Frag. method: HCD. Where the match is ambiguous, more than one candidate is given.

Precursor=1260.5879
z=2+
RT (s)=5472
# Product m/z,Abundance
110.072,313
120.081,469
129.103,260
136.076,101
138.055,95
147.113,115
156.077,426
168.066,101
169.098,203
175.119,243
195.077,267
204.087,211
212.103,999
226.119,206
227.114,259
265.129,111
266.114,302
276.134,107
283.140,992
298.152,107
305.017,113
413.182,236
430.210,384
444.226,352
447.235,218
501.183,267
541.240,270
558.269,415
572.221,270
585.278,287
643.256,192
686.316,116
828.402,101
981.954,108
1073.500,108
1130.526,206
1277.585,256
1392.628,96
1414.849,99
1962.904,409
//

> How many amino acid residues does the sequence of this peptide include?
24 residues.

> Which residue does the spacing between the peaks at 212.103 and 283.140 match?
It works out to 71.037, which fits alanine (A) (residue mass 71.037).

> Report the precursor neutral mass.
Multiplying (m/z − 1.00728) by 2 gives a neutral mass of 2519.161 Da.

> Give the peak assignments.
y1 = 156.077, y2 = 227.114, y3 = 298.152, y5 = 585.278, y8 = 828.402, y11 = 1073.500, y12 = 1130.526, y13 = 1277.585, y14 = 1392.628, y19 = 1962.904, y19(2+) = 981.954, b2 = 212.103, b3 = 283.140, b4 = 430.210, b5 = 558.269, b2-17 = 195.077, b3-18 = 265.129, b3-17 = 266.114, b4-17 = 413.182, b5-17 = 541.240, internal-PA = 169.098, internal-QP = 226.119, internal-FQ = 276.134, internal-PAFQ = 444.226, internal-PQTLMD = 686.316, immonium H = 110.072, immonium F = 120.081

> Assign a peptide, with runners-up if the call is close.
NPAFQPQTLMDFGSGTGSVTWAAH
Estimated probability: 99%
Alternatives: none found